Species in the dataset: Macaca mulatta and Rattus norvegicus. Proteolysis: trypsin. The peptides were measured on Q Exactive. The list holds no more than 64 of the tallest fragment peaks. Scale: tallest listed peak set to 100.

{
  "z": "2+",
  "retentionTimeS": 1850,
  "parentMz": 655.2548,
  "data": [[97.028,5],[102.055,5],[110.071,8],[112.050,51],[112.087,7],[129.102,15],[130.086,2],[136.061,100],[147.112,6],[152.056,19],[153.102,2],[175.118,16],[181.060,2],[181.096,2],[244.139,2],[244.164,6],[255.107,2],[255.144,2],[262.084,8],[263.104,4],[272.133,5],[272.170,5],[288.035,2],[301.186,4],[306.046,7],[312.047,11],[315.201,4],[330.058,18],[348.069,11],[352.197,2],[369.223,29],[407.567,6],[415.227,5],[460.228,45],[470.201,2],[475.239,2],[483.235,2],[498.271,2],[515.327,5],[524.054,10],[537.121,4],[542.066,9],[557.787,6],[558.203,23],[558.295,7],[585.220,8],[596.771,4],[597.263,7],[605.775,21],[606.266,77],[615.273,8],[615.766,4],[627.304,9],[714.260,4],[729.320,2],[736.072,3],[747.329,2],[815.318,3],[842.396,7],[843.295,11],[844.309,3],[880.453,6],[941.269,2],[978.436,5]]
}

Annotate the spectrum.
175.118 = y_1 | 272.170 = y_2 | 369.223 = y_3 | 627.304 = y_5 | 272.133 = b_2 | 255.144 = y_2-17 | 352.197 = y_3-17 | 255.107 = b_2-17 | 470.201 = b_4-98 | 585.220 = b_5-98 | 714.260 = b_6-98 | 244.139 = a_2 | 606.266 = p-98^2 | 102.055 = imm E | 112.087 = imm R-17

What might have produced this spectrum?
RDES(+79.97)DEEPPR
Confidence: 0.99

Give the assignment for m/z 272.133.
mz=272.133; ion=b_2; description=the first 2 residues (RD), charge 1+

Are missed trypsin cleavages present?
Cleavage was missed after R1, for a total of 1.

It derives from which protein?
KIAA1671 homolog (Kiaa1671, A0A0G2JZ88, Rattus norvegicus), residues 1664 to 1673.

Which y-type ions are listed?
y1, y2, y3 and y5.